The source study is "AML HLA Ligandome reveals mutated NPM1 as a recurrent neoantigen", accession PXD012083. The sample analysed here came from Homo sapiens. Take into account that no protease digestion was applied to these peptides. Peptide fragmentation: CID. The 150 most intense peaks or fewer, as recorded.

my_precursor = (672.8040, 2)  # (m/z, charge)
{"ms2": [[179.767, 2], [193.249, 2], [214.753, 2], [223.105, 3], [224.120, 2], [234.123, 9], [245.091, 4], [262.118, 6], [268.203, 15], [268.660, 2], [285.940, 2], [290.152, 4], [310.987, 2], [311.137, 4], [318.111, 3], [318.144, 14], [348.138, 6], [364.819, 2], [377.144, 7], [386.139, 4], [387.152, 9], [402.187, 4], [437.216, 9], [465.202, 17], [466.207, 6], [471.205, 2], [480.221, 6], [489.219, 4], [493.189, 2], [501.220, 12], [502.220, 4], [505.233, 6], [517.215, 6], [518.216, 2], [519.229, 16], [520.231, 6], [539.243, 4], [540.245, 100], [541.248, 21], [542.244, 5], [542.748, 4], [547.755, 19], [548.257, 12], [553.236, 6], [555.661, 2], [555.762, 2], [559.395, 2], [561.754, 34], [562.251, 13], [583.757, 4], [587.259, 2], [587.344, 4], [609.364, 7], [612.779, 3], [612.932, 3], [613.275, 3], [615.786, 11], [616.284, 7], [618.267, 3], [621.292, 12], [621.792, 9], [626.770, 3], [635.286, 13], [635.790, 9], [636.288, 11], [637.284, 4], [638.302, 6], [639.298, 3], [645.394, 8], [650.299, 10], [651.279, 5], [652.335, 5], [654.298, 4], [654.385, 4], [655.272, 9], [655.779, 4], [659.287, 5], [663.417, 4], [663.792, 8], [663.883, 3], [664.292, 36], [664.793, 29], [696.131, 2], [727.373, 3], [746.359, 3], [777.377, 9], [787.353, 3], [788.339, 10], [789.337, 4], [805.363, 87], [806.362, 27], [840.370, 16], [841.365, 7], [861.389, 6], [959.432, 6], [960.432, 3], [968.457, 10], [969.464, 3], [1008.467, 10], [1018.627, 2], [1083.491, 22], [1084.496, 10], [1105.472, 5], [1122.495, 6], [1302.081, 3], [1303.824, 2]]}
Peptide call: NFDKYHPGYFG (confidence 99%)
Elemental formula: C65H81N15O17 | Precursor mass error: -0.0 ppm | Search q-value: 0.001 | Source protein: Large ribosomal subunit protein uL15 (RPL27A, P46776) | Location: 44-54 | Organism: Homo sapiens | Precursor neutral mass: 1343.593 Da | Order taken from the database: Y5-H6, P7-G8
Assignments:
223.105	y2
234.123	a2
245.091	b2-NH3
262.118	b2
311.137	int YF
318.144	int PGY
377.144	b3
480.221	b8^2
505.233	b4
540.245	y5
541.248	y5 M+1
542.244	y9^2
542.748	y9^2 M+1
553.236	b9-NH3^2
561.754	b9^2
562.251	b9^2 M+1
615.786	y10^2
616.284	y10^2 M+1
626.770	b10-NH3^2
635.286	b10^2
635.790	b10^2 M+1
636.288	b10^2 M+2
650.299	b5-H2O
651.279	b5-NH3
663.792	p-H2O^2
664.292	p-NH3^2
664.793	p-NH3^2 M+1
787.353	b6-H2O
788.339	b6-NH3
789.337	b6-NH3 M+1
805.363	b6
806.362	b6 M+1
840.370	y7
841.365	y7 M+1
959.432	b8
960.432	b8 M+1
968.457	y8
969.464	y8 M+1
1083.491	y9
1084.496	y9 M+1
1105.472	b9-NH3
1122.495	b9